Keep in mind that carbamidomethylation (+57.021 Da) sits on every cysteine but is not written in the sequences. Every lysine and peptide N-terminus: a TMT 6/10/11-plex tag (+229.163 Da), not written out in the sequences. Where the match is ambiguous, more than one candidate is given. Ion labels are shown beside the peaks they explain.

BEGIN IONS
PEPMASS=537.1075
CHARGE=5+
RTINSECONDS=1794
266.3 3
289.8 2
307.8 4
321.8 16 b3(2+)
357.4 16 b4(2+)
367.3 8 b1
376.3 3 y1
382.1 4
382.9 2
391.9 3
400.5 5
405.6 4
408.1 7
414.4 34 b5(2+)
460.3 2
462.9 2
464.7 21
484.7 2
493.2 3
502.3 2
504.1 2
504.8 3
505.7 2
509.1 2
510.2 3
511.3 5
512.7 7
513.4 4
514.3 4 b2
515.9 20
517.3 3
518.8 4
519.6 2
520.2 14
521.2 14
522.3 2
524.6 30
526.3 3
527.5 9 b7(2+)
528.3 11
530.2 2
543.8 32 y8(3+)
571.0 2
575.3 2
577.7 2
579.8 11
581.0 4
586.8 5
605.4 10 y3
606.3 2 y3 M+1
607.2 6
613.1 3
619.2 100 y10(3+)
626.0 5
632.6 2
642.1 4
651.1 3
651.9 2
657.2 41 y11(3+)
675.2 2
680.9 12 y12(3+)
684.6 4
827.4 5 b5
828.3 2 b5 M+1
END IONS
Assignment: HM(+15.99)QANPEPPKKN(+0.98)NDK
Confidence: 0.65
Alternatives: HM(+15.99)QANPEPPKKNN(+0.98)DK (prob. 0.25); HM(+15.99)QAN(+0.98)PEPPKKNNDK (prob. 0.05)
Same sequence; the site is what is uncertain.
Taxon: Homo sapiens | Observed mass: 2680.501 Da

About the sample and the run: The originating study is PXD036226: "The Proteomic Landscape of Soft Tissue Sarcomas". This sample is of Homo sapiens origin. The sample: material: formalin-fixed paraffin-embedded tumour tissue; clinical group: soft tissue sarcoma; mixed: 10 sarcoma patient samples plus pooled reference; fraction: high-pH fraction 05. The digestion used trypsin. Spectra were recorded on Orbitrap Fusion Lumos using CID fragmentation. Low-resolution MS/MS; allow 0.5 m/z on fragment masses.